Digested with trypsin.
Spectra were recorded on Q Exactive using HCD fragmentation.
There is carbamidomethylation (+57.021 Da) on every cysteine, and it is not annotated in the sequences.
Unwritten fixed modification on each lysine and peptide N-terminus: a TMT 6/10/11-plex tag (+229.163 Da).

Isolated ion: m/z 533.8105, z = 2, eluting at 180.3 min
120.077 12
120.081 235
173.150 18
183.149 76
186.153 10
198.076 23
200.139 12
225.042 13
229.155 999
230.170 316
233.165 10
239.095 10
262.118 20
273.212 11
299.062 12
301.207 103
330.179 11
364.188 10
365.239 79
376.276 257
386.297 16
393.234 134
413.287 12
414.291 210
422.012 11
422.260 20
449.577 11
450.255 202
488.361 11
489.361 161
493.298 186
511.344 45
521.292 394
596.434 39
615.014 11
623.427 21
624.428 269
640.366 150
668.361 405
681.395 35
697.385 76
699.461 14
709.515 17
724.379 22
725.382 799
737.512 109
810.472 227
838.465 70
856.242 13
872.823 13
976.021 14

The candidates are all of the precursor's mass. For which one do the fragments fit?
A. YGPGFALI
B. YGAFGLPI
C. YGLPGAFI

B fits best. Count the b and y ions that match: 2 for A, 7 for B and 2 for C.

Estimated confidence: very strong
Annotated peaks: 120.081 (immonium F), 229.155 (y_2), 230.170 (tag ion), 365.239 (a_1), 393.234 (b_1), 422.260 (a_2), 450.255 (b_2), 493.298 (a_3), 521.292 (b_3), 640.366 (a_4), 668.361 (b_4), 697.385 (a_5), 725.382 (b_5), 810.472 (a_6), 838.465 (b_6)